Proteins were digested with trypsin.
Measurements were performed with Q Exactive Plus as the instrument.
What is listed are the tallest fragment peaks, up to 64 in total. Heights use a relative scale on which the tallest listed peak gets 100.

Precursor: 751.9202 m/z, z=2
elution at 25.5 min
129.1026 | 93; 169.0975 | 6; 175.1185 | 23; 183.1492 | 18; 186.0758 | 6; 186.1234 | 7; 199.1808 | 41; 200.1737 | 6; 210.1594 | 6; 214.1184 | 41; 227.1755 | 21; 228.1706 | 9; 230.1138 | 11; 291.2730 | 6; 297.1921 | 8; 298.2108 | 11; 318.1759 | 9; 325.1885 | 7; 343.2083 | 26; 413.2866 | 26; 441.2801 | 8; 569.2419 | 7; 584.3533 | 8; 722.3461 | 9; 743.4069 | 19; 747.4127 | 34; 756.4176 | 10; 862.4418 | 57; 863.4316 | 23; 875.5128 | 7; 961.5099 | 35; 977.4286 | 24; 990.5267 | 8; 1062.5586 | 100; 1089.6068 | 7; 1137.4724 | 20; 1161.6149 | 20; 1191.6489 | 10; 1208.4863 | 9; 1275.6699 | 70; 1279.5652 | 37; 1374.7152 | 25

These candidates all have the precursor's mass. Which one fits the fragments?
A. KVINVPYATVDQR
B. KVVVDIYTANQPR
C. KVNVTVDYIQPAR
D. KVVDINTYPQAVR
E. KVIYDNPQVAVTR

Answer: C

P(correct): 99%
Annotated peaks: 1062.5586 = y9 | 1275.6699 = y11 | 862.4418 = y7 | 214.1184 = int(VN) | 961.5099 = y8 | 747.4127 = y6 | 343.2083 = y3 | 413.2866 = a4 | 1374.7152 = y12 | 175.1185 = y1 | 1161.6149 = y10 | 743.4069 = parent-NH3++ | 756.4176 = b7 | 228.1706 = b2 | 441.2801 = b4 | 584.3533 = y5 | 186.1234 = int(VN-CO) | 325.1885 = b3-NH3 | 169.0975 = int(PA) | 210.1594 = b2-H2O | 200.1737 = a2